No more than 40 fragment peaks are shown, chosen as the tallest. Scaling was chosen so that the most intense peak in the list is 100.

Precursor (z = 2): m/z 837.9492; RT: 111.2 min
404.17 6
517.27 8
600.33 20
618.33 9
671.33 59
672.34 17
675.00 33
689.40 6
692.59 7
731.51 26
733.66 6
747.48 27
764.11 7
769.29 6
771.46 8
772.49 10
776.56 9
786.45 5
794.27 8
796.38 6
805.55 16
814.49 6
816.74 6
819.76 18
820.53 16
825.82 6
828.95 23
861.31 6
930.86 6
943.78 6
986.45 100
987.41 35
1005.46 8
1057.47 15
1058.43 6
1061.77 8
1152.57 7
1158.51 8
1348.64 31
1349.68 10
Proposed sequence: NVLPVFDNLM[Oxidation]QQKL [0.90]
Modified residues: oxidation on M10 | Formula: C75H123N19O22S | Calculated mass: 1673.8811 Da | Error: +1.7 ppm | Backbone bonds with an ion: 5 of 13 | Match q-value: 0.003 | Protein: Cathepsin D (CTSD, P07339) | Peptide ends: one end was not made by the enzyme | Order not fixed by the main ion series: N1-V2, P4-V5, D7-N8, L9-L14
Annotation: 776.56: y6; 1005.46: y8; 1152.57: y9; 1348.64: y11; 675.00: y11(2+); 731.51: y12(2+); 828.95: prec-18(2+); 1349.68: y11 iso1

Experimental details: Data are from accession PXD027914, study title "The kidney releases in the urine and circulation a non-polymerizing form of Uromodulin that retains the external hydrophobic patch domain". The sample was taken from Homo sapiens. Enzyme: chymotrypsin. These are CID spectra. The fragment scans are low resolution (about ±0.5 m/z).